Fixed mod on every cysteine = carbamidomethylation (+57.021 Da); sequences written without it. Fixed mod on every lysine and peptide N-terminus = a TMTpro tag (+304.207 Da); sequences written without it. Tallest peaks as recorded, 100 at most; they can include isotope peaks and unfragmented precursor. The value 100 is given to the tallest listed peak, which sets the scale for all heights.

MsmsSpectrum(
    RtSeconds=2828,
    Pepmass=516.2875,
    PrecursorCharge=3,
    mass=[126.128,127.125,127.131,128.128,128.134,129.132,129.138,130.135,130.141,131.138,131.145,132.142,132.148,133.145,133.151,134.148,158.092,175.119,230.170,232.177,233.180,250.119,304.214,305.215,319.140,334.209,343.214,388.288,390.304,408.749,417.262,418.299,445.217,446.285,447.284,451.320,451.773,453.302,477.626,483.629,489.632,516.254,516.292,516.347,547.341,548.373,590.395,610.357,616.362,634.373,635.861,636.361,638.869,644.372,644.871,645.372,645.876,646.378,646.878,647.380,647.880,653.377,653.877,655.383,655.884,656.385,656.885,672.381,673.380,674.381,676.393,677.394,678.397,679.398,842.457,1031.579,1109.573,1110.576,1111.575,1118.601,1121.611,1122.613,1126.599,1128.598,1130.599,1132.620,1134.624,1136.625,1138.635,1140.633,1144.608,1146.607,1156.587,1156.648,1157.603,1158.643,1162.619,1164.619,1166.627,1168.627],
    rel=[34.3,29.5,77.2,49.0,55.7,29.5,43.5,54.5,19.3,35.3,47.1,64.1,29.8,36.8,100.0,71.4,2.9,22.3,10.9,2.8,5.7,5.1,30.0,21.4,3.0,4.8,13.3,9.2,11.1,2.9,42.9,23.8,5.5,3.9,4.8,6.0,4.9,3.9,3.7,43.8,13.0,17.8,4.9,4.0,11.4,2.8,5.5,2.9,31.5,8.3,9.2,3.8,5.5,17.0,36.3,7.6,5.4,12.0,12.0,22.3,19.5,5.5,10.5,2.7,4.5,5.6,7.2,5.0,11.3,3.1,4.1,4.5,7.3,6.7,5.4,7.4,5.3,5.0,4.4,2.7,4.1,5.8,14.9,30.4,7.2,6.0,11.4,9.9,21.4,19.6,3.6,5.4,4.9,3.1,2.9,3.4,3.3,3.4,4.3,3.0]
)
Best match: IES[Phospho]PEKR, probability 99%
Chemical formula: C52[13C]14H114N13[15N]4O22P; Monoisotopic mass: 1545.8413 Da; Explained intensity: 66%; Protein: SLIT-ROBO Rho GTPase-activating protein 3 (SRGAP3, O43295); Protein positions: 906-912; Protein's organism: Homo sapiens; Neutral mass: 1545.841 Da; Residues the ladder does not order: P4-E5
Explained peaks: [(133.151, "reporter"), (127.131, "reporter"), (134.148, "reporter"), (132.142, "reporter"), (128.134, "reporter"), (130.135, "reporter"), (128.128, "reporter"), (131.145, "reporter"), (483.629, "precursor-H3PO4(3+)"), (129.138, "reporter"), (417.262, "y_4(2+)"), (133.145, "reporter"), (131.138, "reporter"), (126.128, "reporter"), (616.362, "b_3-H3PO4"), (304.214, "y_2(2+)"), (132.148, "reporter"), (129.132, "reporter"), (127.125, "reporter"), (418.299, "b_1"), (175.119, "y_1"), (305.215, "cleaved tag"), (130.141, "reporter"), (547.341, "b_2"), (390.304, "a_1"), (1031.579, "y_6-H3PO4"), (590.395, "y_2-NH3"), (842.457, "b_5-H3PO4"), (516.292, "precursor(3+)"), (451.773, "y_5-H3PO4(2+)"), (408.749, "y_4-NH3(2+)"), (158.092, "y_1-NH3")]

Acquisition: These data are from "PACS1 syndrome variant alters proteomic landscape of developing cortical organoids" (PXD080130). Origin (species): Homo sapiens. Sample conditions: material: cortical organoids. Protease for the digest: trypsin. Acquisition: HCD on Orbitrap Fusion Lumos.